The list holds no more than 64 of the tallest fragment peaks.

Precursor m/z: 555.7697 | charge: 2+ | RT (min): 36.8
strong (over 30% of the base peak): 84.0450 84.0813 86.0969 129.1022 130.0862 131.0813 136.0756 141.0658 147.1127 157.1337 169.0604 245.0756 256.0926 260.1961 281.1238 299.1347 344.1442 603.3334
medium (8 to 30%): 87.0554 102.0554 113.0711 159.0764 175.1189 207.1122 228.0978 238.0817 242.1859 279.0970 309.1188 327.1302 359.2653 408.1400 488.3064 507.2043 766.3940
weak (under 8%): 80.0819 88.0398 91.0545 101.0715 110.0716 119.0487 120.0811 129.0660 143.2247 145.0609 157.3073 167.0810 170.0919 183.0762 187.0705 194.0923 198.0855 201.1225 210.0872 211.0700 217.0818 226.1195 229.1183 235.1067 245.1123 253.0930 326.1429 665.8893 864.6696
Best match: EGSAYDEVLK
Certainty: confident
Mods: none | Formula: C48H75N11O19 | Precursor mass error: +0.7 ppm | Explained intensity: 70% | Stretches of unproven order: E1-G2, S3-A4
Ions assigned: immonium E-H2O 84.05, immonium K-NH3 84.08, immonium L/I 86.10, immonium D 88.04, a1 102.06, y1-H2O 129.10, y1-NH3 130.09, immonium Y 136.08, int(GS) 145.06, y1 147.11, a2 159.08, b2-H2O 169.06, b2 187.07, int(EV-CO) 201.12, int(AY-CO) 207.11, int(DE-CO) 217.08, int(EV) 229.12, int(AY) 235.11, y2-H2O 242.19, int(DE) 245.08, b3-H2O 256.09, y2 260.20, int(YD) 279.10, b4-H2O 327.13, int(DEV) 344.14, y3 359.27, int(YDE) 408.14, y4 488.31, int(YDEV) 507.20, y5 603.33, y6 766.39

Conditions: Sampled organism(s): Priestia megaterium NBRC 15308 = ATCC 14581. Recorded for this sample: strain: NBRC 15308 (ATCC 14581). The digesting enzyme was trypsin. Acquired on Q Exactive.